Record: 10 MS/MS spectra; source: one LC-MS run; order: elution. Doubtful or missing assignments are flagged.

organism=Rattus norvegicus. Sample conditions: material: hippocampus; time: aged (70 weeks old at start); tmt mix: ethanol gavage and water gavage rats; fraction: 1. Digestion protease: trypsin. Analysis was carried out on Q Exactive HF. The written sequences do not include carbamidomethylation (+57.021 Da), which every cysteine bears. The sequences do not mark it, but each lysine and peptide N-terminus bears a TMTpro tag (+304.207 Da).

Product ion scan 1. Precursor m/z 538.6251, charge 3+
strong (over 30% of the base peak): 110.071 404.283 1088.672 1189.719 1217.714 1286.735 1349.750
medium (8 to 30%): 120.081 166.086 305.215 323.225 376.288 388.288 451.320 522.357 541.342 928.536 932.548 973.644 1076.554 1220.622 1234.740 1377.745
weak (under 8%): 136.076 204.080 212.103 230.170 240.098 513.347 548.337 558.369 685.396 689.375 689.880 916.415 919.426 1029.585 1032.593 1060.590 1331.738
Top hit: VHKDECAF
Probability correct: 0.99
Lower-ranked matches: none
Modifications: only the fixed ones | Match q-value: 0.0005 | Protein: Ubiquitin carboxyl-terminal hydrolase (Usp5, A6ILL7) | Cleavage: one end was not made by the enzyme
Assignments: 1088.672 (b4); 1217.714 (b5); 110.071 (H immonium); 404.283 (b1); 1349.750 (a6); 1189.719 (a5); 541.342 (b2); 120.081 (F immonium); 973.644 (b3); 305.215 (whole tag); 1377.745 (b6); 166.086 (y1); 376.288 (a1); 513.347 (a2); 685.396 (int. HKD); 689.880 (b6^2+i); 548.337 (int. KD); 689.375 (b6^2)

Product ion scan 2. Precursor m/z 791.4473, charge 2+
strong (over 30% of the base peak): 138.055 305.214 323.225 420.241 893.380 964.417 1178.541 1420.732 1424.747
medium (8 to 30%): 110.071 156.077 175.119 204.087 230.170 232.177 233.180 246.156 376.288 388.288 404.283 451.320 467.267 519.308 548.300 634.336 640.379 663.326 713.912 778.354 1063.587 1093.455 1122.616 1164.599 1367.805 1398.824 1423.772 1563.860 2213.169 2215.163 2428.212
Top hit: VDDKVNFH
Probability correct: 0.98
Lower-ranked matches: none
Modifications: only the fixed ones | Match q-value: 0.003 | Protein: Ubiquitin carboxyl-terminal hydrolase isozyme L1 (Uchl1, Q00981) | Cleavage: one end was not made by the enzyme
Assignments: 305.214 (whole tag); 404.283 (b1); 640.379 (b6^2); 376.288 (a1); 110.071 (H immonium); 156.077 (y1); 713.912 (b7^2); 634.336 (b3); 1063.587 (y6); 519.308 (b2)

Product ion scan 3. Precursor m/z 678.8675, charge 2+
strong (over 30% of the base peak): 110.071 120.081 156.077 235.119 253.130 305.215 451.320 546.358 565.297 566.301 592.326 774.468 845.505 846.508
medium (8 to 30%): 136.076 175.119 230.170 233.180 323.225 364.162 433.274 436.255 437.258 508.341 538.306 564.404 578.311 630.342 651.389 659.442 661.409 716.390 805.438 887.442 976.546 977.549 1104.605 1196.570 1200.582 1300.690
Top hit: GAIIDAMQPH
Probability correct: 0.99
Lower-ranked matches: none
Modifications: only the fixed ones | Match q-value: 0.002 | Protein: von Willebrand factor A domain-containing protein 1 (Vwa1, Q642A6) | Cleavage: one end was not made by the enzyme
Assignments: 774.468 (b5); 253.130 (y2); 156.077 (y1); 546.358 (b3); 110.071 (H immonium); 235.119 (y2-H2O); 845.505 (b6); 305.215 (whole tag); 433.274 (b2); 659.442 (b4); 1104.605 (b8); 364.162 (y3-NH3); 976.546 (b7)

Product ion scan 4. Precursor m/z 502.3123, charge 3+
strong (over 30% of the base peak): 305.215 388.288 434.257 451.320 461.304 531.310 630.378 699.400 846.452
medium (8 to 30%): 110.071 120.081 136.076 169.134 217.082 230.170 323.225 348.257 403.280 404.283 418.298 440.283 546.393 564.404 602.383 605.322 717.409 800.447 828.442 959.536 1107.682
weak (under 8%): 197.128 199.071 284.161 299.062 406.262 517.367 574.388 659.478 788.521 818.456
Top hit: no reliable match

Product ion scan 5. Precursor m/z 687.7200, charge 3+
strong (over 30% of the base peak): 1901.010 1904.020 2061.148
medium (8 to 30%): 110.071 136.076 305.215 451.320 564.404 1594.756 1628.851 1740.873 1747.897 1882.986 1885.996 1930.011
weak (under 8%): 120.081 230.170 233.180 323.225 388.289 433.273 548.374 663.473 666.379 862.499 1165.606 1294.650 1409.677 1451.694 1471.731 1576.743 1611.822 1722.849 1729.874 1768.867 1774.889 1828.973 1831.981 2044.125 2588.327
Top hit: unknown

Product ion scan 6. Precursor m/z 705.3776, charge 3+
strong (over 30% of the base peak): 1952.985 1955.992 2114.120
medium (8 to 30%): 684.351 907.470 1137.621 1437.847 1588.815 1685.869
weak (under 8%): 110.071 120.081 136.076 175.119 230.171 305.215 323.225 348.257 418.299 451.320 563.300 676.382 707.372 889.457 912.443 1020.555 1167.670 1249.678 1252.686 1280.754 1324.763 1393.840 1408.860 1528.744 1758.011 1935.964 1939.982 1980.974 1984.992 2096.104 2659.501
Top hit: unknown

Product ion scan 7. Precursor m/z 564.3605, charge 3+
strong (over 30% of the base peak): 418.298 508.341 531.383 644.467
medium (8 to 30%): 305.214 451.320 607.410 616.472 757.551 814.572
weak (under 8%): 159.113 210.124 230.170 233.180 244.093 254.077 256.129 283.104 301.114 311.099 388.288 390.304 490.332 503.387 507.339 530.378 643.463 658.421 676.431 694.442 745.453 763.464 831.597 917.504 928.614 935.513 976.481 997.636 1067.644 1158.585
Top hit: ILIIGNS(-18.01)SVGK
Probability correct: 0.40
Lower-ranked matches: LLIIGNS(-18.01)SVGK (0.20); LLLIGNS(-18.01)SVGK (0.20); ILIIGNSS(-18.01)VGK (0.10)
Assignments for the first candidate: 644.467 (b3); 531.383 (b2); 508.341 (y2); 418.298 (b1); 757.551 (b4); 607.410 (y3); 814.572 (b5); 451.320 (y1); 305.214 (whole tag); 616.472 (a3); 390.304 (a1); 745.453 (y5-H2O); 694.442 (y4); 997.636 (b7); 928.614 (b6); 490.332 (y2-H2O); 1067.644 (b8-NH3); 503.387 (a2); 676.431 (y4-H2O); 917.504 (y7-NH3); 763.464 (y5); 256.129 (int. S(-18.01)SV)

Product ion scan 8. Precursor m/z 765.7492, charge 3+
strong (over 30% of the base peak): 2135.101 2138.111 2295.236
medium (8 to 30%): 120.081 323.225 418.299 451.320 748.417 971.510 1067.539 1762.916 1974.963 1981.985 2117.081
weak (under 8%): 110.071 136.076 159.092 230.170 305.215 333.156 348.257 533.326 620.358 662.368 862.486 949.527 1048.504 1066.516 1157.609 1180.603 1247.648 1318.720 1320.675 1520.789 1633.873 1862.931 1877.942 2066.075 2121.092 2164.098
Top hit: IDELSLYSVPEGQSK + a sodium ion in place of a proton (+21.982 Da) (site open)
Probability correct: 0.90
Lower-ranked matches: none
Protein: MICOS complex subunit (Apoo, M0R7V3)
Assignments: 2295.236 (precursor); 971.510 (y6); 418.299 (b1); 1762.916 (y13); 451.320 (y1); 305.215 (whole tag); 1877.942 (y14); 533.326 (b2); 136.076 (Y immonium); 1633.873 (y12); 1157.609 (y8); 1520.789 (y11); 662.368 (b3); 1320.675 (y9); 862.486 (b5)

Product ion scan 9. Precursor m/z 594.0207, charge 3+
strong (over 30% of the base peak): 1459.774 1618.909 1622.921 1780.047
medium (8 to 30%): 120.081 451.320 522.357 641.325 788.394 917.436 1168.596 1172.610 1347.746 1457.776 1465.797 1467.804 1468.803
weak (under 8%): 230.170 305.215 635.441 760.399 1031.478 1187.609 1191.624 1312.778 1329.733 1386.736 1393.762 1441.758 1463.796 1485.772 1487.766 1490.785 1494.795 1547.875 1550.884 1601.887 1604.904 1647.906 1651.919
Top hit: unassigned

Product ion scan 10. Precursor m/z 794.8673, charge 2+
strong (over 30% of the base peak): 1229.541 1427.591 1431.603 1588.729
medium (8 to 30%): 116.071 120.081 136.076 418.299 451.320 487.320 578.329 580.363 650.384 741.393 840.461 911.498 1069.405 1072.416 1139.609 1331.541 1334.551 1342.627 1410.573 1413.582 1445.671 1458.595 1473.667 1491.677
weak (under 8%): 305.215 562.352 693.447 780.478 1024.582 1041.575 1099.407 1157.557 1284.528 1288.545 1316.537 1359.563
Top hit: GFSYFGEDLMP with a sodium ion in place of a proton (+21.982 Da); the site is not settled
Probability correct: 0.35
Lower-ranked matches: none
Assignments: 1588.729 (precursor); 1229.541 (b8); 741.393 (b4-H2O); 578.329 (b3-H2O); 136.076 (Y immonium); 120.081 (F immonium); 1445.671 (a10); 1342.627 (b9); 1473.667 (b10); 116.071 (y1); 305.215 (whole tag)